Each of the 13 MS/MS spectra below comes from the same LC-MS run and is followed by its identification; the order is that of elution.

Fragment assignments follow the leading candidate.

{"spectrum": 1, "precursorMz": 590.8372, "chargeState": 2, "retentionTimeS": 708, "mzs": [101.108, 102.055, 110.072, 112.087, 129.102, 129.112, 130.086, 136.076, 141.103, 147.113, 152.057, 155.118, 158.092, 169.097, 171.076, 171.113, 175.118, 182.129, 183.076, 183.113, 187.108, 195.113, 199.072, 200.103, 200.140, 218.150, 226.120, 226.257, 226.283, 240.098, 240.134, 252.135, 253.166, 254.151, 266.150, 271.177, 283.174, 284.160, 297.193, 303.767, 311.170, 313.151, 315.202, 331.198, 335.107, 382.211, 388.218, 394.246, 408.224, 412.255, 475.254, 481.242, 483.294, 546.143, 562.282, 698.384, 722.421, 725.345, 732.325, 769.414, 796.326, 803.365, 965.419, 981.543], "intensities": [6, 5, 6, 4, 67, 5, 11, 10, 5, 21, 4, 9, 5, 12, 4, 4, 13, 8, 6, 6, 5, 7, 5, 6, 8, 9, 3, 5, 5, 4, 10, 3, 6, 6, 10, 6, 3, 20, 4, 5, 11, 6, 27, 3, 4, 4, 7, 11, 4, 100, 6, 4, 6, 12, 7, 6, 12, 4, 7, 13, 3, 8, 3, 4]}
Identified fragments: 101.108 is a1 | 129.102 is y1-18 | 130.086 is y1-17 | 141.103 is internal-PA-28 | 147.113 is y1 | 169.097 is internal-PA | 182.129 is b2-18 | 183.113 is b2-17 | 195.113 is internal-PP | 200.140 is b2 | 218.150 is y2 | 240.134 is internal-PAA | 253.166 is b3-18 | 254.151 is b3-17 | 266.150 is internal-APP | 271.177 is b3 | 297.193 is y3-18 | 311.170 is internal-PAAA | 315.202 is y3 | 394.246 is y4-18 | 408.224 is internal-PAAAP | 412.255 is y4 | 483.294 is y5 | 698.384 is b8 | 722.421 is y8 | 769.414 is b9 | 981.543 is y11
Leading candidate: KAASTPAAAPPAK (99%)
Mods: none | Elemental formula: C52H89N15O16 | Protein's organism: Drosophila melanogaster | Residues whose order the peaks leave open: K1-A2, S4-T5, P6-A8
Probably co-isolated: AQQEYSSGPSK, charge 2, m/z 591.28; its peaks: 200.103 is b2 | 331.198 is y3 | 388.218 is y4 | 475.254 is y5 | 562.282 is y6 | 725.345 is y7

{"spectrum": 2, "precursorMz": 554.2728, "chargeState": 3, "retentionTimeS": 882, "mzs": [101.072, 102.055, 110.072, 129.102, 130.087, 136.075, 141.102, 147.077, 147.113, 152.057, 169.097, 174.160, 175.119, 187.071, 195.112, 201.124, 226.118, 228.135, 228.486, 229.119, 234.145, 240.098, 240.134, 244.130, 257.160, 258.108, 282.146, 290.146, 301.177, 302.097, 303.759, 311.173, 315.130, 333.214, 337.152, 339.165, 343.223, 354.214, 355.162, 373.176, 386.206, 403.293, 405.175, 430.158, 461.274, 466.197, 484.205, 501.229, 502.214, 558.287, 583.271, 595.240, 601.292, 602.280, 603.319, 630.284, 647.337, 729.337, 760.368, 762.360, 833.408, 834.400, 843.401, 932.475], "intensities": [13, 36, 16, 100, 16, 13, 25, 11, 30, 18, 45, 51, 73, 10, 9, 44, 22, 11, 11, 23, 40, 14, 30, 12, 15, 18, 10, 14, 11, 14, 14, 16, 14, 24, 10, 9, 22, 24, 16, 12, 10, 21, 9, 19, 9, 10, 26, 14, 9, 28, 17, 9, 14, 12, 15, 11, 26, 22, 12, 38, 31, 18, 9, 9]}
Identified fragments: 101.072 is Q immonium | 102.055 is E immonium | 175.119 is y1 | 226.118 is b3-18 | 244.130 is b3 | 290.146 is y2 | 355.162 is b4-18 | 373.176 is b4 | 484.205 is b5-18 | 502.214 is b5 | 583.271 is b6-18 | 729.337 is b7 | 932.475 is y7
Leading candidate: GSVEEVQQRINMDR (99%)
Mods: none | Elemental formula: C66H113N23O25S | Protein's organism: Drosophila melanogaster | Residues whose order the peaks leave open: G1-V3, V6-Q7, Q8-M12

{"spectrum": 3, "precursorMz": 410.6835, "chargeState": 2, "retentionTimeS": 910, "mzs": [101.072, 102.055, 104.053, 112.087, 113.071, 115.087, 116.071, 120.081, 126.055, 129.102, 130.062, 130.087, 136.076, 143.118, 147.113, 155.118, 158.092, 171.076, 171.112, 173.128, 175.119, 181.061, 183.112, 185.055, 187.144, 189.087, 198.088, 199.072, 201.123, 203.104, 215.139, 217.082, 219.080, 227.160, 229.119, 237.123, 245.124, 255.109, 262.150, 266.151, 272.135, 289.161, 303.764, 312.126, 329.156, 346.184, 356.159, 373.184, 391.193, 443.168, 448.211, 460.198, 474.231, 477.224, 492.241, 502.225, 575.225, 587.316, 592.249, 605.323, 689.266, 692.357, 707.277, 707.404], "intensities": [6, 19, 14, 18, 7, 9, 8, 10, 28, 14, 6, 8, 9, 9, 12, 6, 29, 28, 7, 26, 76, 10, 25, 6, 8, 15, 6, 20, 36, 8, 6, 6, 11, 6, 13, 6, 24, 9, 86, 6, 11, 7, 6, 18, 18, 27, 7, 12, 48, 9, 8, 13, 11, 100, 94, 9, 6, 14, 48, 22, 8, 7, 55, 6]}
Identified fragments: 104.053 is M immonium | 112.087 is R-17 immonium | 158.092 is y1-17 | 175.119 is y1 | 201.123 is a2 | 229.119 is b2 | 272.135 is y2-17 | 289.161 is y2 | 329.156 is y3-17 | 346.184 is y3 | 460.198 is y4-17 | 477.224 is y4 | 575.225 is y5-17 | 592.249 is y5 | 689.266 is y6-18 | 707.277 is y6
Leading candidate: IDDMGNR (99%)
Mods: none | Elemental formula: C31H53N11O13S | Residues whose order the peaks leave open: none

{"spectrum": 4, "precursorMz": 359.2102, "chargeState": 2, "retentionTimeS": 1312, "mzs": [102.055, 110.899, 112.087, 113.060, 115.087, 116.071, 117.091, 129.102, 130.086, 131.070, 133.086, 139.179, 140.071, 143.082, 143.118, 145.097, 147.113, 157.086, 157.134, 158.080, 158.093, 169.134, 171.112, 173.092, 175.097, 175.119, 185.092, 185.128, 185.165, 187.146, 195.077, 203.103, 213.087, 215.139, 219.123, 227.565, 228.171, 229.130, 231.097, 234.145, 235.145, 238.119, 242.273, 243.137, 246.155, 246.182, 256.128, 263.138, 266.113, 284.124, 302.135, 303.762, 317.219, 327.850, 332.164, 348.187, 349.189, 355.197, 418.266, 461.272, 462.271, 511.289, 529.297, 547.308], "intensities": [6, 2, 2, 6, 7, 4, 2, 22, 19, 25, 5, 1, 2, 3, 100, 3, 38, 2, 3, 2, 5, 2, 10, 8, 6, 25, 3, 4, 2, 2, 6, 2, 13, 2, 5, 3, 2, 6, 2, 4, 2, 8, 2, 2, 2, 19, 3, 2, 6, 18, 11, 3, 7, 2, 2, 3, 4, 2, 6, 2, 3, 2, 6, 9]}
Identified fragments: 102.055 is E immonium | 129.102 is y1-18 | 130.086 is y1-17 | 143.118 is a2 | 145.097 is internal-TA-28 | 147.113 is y1 | 171.112 is b2 | 173.092 is internal-TA | 203.103 is internal-ET-28 | 213.087 is internal-ET-18 | 228.171 is y2-18 | 231.097 is internal-ET | 246.182 is y2 | 284.124 is internal-ETA-18 | 302.135 is internal-ETA | 317.219 is y3 | 418.266 is y4 | 529.297 is y5-18 | 547.308 is y5
Leading candidate: GLETAVK (98%)
Mods: none | Elemental formula: C31H56N8O11 | Protein's organism: Drosophila melanogaster | Residues whose order the peaks leave open: G1-L2

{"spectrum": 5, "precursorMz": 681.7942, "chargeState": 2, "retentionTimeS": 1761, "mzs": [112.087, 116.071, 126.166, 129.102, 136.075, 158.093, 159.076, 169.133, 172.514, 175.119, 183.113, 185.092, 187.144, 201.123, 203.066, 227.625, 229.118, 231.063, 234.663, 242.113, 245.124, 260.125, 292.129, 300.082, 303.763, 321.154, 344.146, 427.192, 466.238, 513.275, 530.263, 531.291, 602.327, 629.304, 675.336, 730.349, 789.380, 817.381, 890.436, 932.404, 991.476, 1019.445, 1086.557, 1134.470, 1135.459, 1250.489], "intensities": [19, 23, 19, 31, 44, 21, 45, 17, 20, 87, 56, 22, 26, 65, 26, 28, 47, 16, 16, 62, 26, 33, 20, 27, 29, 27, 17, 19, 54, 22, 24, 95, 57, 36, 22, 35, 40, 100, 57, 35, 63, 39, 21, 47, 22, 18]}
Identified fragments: 112.087 is R-17 immonium | 136.075 is Y immonium | 158.093 is y1-17 | 175.119 is y1 | 201.123 is a2 | 229.118 is b2 | 292.129 is internal-YGA | 321.154 is y2-17 | 344.146 is b3 | 466.238 is y4 | 629.304 is y5 | 730.349 is y6 | 817.381 is y7 | 932.404 is y8 | 1019.445 is y9 | 1134.470 is y10
Leading candidate: LDDSDSTYGAYR (99%)
Mods: none | Elemental formula: C57H83N15O24 | Protein's organism: Drosophila melanogaster | Residues whose order the peaks leave open: L1-D2, G9-Y11

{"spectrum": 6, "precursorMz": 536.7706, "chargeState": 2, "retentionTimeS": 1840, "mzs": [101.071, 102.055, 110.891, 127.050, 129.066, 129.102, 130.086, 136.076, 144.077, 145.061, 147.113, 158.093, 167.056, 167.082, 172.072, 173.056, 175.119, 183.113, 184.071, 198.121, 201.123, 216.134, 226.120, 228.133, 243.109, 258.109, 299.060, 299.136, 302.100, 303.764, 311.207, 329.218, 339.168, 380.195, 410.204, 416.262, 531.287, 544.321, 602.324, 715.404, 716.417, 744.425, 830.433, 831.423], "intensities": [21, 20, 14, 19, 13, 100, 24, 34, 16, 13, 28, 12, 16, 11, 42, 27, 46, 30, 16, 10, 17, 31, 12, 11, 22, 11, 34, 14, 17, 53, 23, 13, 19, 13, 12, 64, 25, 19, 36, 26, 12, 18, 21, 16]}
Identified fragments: 144.077 is a2 | 158.093 is y1-17 | 172.072 is b2 | 175.119 is y1 | 243.109 is b3 | 258.109 is internal-ADA | 416.262 is y4 | 531.287 is y5 | 602.324 is y6 | 715.404 is y7 | 830.433 is y8
Leading candidate: NGADLADAAVR (99%)
Mods: none | Elemental formula: C43H73N15O17 | Residues whose order the peaks leave open: N1-G2, A8-V10

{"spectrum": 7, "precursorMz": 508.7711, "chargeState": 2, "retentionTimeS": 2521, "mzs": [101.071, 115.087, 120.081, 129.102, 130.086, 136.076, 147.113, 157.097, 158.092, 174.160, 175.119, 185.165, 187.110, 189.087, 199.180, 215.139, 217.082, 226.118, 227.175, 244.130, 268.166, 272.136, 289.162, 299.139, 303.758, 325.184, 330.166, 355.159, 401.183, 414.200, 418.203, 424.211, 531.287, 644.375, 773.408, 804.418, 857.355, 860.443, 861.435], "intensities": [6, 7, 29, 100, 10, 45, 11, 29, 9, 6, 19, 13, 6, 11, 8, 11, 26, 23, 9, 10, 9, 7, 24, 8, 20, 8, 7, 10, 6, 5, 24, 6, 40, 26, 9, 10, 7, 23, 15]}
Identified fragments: 129.102 is a2 | 157.097 is b2 | 158.092 is y1-17 | 175.119 is y1 | 187.110 is internal-VS | 189.087 is internal-SE-28 | 199.180 is internal-IL-28 | 217.082 is internal-SE | 226.118 is b3-18 | 227.175 is internal-IL | 244.130 is b3 | 272.136 is y3-17 | 289.162 is y3 | 330.166 is internal-SEI | 355.159 is b4-18 | 401.183 is y4-17 | 418.203 is y4 | 531.287 is y5 | 644.375 is y6 | 773.408 is y7 | 860.443 is y8
Leading candidate: GVSEILEGGR (99%)
Mods: none | Elemental formula: C42H73N13O16 | Residues whose order the peaks leave open: G1-V2

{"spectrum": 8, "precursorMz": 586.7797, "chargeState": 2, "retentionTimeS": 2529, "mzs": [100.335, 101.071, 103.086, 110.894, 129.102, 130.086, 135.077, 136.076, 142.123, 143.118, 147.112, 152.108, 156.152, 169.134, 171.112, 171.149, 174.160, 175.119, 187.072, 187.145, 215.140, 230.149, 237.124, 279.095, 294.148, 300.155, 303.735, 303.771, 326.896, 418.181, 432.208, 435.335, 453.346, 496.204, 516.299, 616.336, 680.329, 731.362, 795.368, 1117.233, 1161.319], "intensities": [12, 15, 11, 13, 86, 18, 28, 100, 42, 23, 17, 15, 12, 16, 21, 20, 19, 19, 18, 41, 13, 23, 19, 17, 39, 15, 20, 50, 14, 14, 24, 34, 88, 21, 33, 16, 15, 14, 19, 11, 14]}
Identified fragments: 129.102 is y1-18 | 130.086 is y1-17 | 136.076 is Y immonium | 147.112 is y1 | 187.145 is a2 | 215.140 is b2 | 230.149 is y2-64 | 294.148 is y2 | 300.155 is internal-DAI | 432.208 is y4-64 | 496.204 is y4 | 680.329 is y6 | 731.362 is y7-64 | 795.368 is y7
Leading candidate: LTYDAISDM[Oxidation]K (99%)
Mods: oxidation on M9 | Elemental formula: C50H81N11O19S | Protein's organism: Drosophila melanogaster | Residues whose order the peaks leave open: L1-T2, A5-I6, S7-D8

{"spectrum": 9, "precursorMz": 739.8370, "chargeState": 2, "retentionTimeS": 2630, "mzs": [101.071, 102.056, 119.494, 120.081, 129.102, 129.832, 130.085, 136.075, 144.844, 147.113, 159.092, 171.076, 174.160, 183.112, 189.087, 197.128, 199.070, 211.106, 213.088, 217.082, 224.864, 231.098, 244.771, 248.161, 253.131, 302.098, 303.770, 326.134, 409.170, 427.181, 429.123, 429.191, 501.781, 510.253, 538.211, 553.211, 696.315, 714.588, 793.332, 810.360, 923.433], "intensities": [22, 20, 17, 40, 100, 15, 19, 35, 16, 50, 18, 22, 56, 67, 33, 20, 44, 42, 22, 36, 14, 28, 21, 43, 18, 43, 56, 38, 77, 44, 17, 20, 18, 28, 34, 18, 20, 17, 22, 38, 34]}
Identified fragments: 101.071 is Q immonium | 102.056 is E immonium | 120.081 is F immonium | 129.102 is y1-18 | 130.085 is y1-17 | 147.113 is y1 | 183.112 is a2 | 189.087 is internal-DT-28 | 199.070 is internal-DT-18 | 211.106 is b2 | 213.088 is internal-TE-18 | 217.082 is internal-DT | 231.098 is internal-TE | 248.161 is y2 | 302.098 is internal-GED | 326.134 is b3 | 409.170 is b4-18 | 427.181 is b4 | 510.253 is y4 | 538.211 is b5-18 | 696.315 is y6 | 793.332 is y7-17 | 810.360 is y7 | 923.433 is y8
Leading candidate: [Gln->pyro-Glu]-QVDTEINGEDFTK (99%)
Mods: cyclisation to pyroglutamate on the N-terminus | Elemental formula: C63H95N15O26 | Protein's organism: Drosophila melanogaster | Residues whose order the peaks leave open: Q1-V2, G8-E9, D10-F11

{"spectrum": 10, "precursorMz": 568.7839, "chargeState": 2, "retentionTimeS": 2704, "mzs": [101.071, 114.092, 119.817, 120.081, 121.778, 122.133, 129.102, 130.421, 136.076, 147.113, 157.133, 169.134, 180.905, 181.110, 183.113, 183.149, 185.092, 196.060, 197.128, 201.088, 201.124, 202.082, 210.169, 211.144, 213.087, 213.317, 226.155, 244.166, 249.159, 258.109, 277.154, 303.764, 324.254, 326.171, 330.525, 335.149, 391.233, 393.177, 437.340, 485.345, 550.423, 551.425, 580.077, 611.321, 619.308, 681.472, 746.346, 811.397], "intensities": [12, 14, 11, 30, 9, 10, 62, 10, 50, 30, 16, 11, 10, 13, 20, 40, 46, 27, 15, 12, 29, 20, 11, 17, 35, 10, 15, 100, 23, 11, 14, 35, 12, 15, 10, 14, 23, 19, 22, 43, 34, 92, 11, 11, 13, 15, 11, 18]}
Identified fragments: 120.081 is F immonium | 129.102 is y1-18 | 136.076 is Y immonium | 147.113 is y1 | 185.092 is a2 | 213.087 is b2 | 226.155 is y2-18 | 244.166 is y2 | 258.109 is internal-AEG | 326.171 is b3 | 391.233 is y3 | 611.321 is y5 | 746.346 is b7 | 811.397 is y7
Leading candidate: DPIAEGYFPK (99%)
Mods: none | Elemental formula: C54H77N11O16 | Protein's organism: Drosophila melanogaster | Residues whose order the peaks leave open: D1-P2, A4-E5, G6-Y7

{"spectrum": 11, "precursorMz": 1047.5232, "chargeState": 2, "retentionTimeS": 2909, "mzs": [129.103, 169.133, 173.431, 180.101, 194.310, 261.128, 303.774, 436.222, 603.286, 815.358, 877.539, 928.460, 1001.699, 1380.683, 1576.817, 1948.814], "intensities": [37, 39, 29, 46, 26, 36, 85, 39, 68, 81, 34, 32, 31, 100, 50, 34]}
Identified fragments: 261.128 is b2 | 603.286 is y5 | 815.358 is y7 | 928.460 is y8 | 1380.683 is y13 | 1576.817 is y15
Leading candidate: LM[Oxidation]QEPVPGINAIPDENNAR (90%)
Mods: oxidation on M2 | Elemental formula: C88H144N26O31S | Protein's organism: Drosophila melanogaster | Residues whose order the peaks leave open: L1-M2, Q3-E4, P5-V6, P7-A11, P13-D14, E15-R19

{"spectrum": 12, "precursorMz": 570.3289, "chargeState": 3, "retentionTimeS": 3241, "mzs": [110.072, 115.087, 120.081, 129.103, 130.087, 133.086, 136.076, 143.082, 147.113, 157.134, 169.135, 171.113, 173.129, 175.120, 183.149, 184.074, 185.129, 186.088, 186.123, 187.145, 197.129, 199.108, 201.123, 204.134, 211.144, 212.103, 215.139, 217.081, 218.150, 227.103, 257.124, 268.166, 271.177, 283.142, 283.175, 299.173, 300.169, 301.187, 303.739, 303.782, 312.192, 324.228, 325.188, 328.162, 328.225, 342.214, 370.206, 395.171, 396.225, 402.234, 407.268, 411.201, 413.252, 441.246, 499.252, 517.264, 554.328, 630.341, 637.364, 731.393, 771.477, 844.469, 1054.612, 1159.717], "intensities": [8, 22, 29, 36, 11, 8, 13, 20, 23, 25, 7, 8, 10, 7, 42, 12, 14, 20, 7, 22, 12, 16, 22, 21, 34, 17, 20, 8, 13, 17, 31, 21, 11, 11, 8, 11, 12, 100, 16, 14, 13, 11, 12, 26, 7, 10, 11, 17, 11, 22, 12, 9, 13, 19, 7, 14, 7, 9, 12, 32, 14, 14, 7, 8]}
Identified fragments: 115.087 is a2 | 129.103 is y1-18 | 130.087 is y1-17 | 143.082 is b2 | 147.113 is y1 | 186.088 is internal-AGG | 186.123 is y2-18 | 204.134 is y2 | 257.124 is b4 | 283.175 is y3-18 | 299.173 is internal-GGAI | 300.169 is a5 | 301.187 is y3 | 312.192 is internal-LTP | 324.228 is internal-PLI | 328.162 is b5 | 328.225 is internal-ILT | 402.234 is y4 | 413.252 is a6 | 441.246 is b6 | 499.252 is y5-18 | 517.264 is y5 | 554.328 is b7 | 630.341 is y6 | 637.364 is b8-18 | 731.393 is y7 | 844.469 is y8 | 1054.612 is y10
Leading candidate: AAGGAILTPLITLDTPGK (90%)
Mods: none | Elemental formula: C77H133N19O24 | Residues whose order the peaks leave open: P9-L10

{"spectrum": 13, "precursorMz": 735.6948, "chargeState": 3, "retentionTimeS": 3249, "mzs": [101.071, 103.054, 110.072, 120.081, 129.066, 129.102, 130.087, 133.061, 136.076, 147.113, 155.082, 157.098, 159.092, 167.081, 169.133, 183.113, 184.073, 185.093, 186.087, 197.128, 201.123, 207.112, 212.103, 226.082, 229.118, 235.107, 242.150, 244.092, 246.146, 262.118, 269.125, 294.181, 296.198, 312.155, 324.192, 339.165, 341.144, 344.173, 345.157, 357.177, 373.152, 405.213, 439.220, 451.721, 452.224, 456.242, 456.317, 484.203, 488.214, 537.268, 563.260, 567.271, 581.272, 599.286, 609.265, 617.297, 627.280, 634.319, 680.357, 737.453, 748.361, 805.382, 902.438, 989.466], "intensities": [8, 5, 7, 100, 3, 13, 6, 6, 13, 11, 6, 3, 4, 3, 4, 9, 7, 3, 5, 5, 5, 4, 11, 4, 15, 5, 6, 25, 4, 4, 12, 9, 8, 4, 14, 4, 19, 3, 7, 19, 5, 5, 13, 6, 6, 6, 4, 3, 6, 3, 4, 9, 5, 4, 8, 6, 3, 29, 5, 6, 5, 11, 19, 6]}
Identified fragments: 101.071 is Q immonium | 120.081 is F immonium | 129.102 is y1-18 | 130.087 is y1-17 | 147.113 is y1 | 155.082 is internal-PG | 157.098 is internal-SP-28 | 167.081 is internal-SP-18 | 183.113 is a2 | 185.093 is internal-SP | 186.087 is internal-QG | 201.123 is internal-ID-28 | 207.112 is internal-FS-28 | 212.103 is internal-NP | 229.118 is internal-ID | 235.107 is internal-FS | 242.150 is internal-QI | 244.092 is internal-DQ | 262.118 is internal-GGF | 269.125 is internal-PGN | 294.181 is y2 | 296.198 is a3 | 324.192 is b3 | 341.144 is internal-PNE | 357.177 is internal-IDQ | 405.213 is y3-18 | 439.220 is b4 | 451.721 is y8^2+ | 452.224 is y8^2+ M+1 | 456.242 is internal-VIDQ | 488.214 is internal-PNEF | 537.268 is y4 | 567.271 is b5 | 609.265 is internal-PGNPNE | 617.297 is y5-17 | 634.319 is y5 | 680.357 is b6 | 748.361 is y6 | 805.382 is y7 | 902.438 is y8 | 989.466 is y9
Leading candidate: [Gln->pyro-Glu]-QVIDQIQGGFFSPGNPNEFK (99%)
Mods: cyclisation to pyroglutamate on the N-terminus | Elemental formula: C101H145N25O31 | Protein's organism: Drosophila melanogaster | Residues whose order the peaks leave open: Q1-I3, Q7-F11, N17-E18

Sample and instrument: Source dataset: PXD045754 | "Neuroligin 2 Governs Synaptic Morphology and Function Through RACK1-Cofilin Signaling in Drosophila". The sample comes from Drosophila melanogaster. The study asks how Drosophila Neuroligin 2 (DNlg2) controls F-actin assembly at the neuromuscular junction. Mass spectrometry was used to find DNlg2-interacting proteins. One experiment used GFP-Trap pull-down of EGFP-tagged DNlg2 against a GFP-only control. The other used GST pull-downs of the extracellular and intracellular DNlg2 fragments incubated with adult fly head lysate. Experimental condition: extract: affinity pull-down. Proteolytic enzyme: trypsin. MS/MS on Q Exactive, fragmentation by HCD.